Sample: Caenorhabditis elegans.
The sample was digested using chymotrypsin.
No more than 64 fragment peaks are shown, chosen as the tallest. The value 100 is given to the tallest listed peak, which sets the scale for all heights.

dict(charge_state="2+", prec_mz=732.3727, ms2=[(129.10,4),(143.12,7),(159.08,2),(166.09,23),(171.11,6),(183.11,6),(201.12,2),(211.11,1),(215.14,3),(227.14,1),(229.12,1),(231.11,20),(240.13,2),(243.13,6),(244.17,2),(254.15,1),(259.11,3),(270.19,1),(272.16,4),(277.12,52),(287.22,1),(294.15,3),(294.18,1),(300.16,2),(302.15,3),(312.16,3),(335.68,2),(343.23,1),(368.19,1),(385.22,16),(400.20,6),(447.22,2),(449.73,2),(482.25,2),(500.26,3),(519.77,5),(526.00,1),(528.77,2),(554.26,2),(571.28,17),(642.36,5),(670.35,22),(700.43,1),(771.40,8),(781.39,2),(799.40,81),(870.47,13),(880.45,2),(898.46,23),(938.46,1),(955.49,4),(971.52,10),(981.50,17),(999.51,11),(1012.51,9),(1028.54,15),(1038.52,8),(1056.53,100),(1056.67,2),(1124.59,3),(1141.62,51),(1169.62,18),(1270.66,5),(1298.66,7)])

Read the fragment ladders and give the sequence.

Neutral precursor mass: 1462.731 Da, from m/z 732.3727 at charge 2+.

With a proton (1.007) as the starting point, the b ladder from the N-terminus reads:
b2 270.19: +269.18 = perhaps L/I + R (order unknown)
b3 385.22: +115.03 = D
b? 571.28: +186.06 = perhaps W, or A + D, or E + G (order unknown)
b? 670.35: +99.07 = V
b? 799.40: +129.05 = E
b? 898.46: +99.06 = V
b? 999.51: +101.05 = T
b? 1056.53: +57.02 = G
b? 1169.62: +113.09 = L/I
b? 1298.66: +129.04 = E
The last b ion falls 147.07 short of MH+ minus water, which corresponds to F

Together the steps give [269.18]D[186.06]VEVTGLEF, with each open stretch written as its mass. L is written for L/I.

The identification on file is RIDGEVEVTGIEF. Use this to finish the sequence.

RI accounts for the 269.18 gap (calc. 269.185).
GE accounts for the 186.06 gap (calc. 186.064).
Peptide mass: 1462.730 Da (calculated).

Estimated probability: 0.99
Peak labels:
166.09: y1
270.19: b2
385.22: b3
571.28: b5
670.35: b6
335.68: b6^2
799.40: b7
400.20: b7^2
898.46: b8
449.73: b8^2
999.51: b9
500.26: b9^2
1056.53: b10
528.77: b10^2
1169.62: b11
1298.66: b12
277.12: y2-H2O
447.22: y4-H2O
368.19: b3-NH3
554.26: b5-NH3
781.39: b7-H2O
880.45: b8-H2O
981.50: b9-H2O
1038.52: b10-H2O
519.77: b10-H2O^2
642.36: a6
771.40: a7
870.47: a8
971.52: a9
1028.54: a10
1141.62: a11
1270.66: a12
143.12: internal GI-CO
159.08: internal TG
171.11: internal GI
183.11: internal VT-H2O
201.12: internal VT
215.14: internal IE-CO
229.12: internal ID
243.13: internal IE
254.15: internal TGI-H2O
272.16: internal TGI
300.16: internal GIE